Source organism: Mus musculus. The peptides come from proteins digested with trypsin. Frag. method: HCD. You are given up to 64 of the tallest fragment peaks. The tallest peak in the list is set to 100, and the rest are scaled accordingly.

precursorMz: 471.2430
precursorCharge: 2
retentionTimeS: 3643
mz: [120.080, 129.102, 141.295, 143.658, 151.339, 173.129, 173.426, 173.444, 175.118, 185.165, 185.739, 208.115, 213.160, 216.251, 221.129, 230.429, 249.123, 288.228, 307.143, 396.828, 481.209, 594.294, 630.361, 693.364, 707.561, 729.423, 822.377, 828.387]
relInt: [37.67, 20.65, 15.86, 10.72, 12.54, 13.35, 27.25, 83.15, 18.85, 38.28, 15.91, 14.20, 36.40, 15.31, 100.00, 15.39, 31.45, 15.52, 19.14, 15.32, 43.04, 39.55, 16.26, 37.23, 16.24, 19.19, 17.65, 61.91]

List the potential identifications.
TFVLSSC[Carbamidomethyl]K
Confidence in the match: 0.98

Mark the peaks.
120.080 is imm F, 129.102 is y1-H2O+, 221.129 is a2+, 249.123 is b2+, 307.143 is y2+, 481.209 is y4+, 594.294 is y5+, 693.364 is y6+

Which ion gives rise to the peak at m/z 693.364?
Ion: y6+. m/z: 693.364. Corresponds to the last 6 residues (VLSSCK), charge 1+.

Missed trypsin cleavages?
Zero missed sites.

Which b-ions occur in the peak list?
b2.

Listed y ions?
y2, y4, y5 and y6.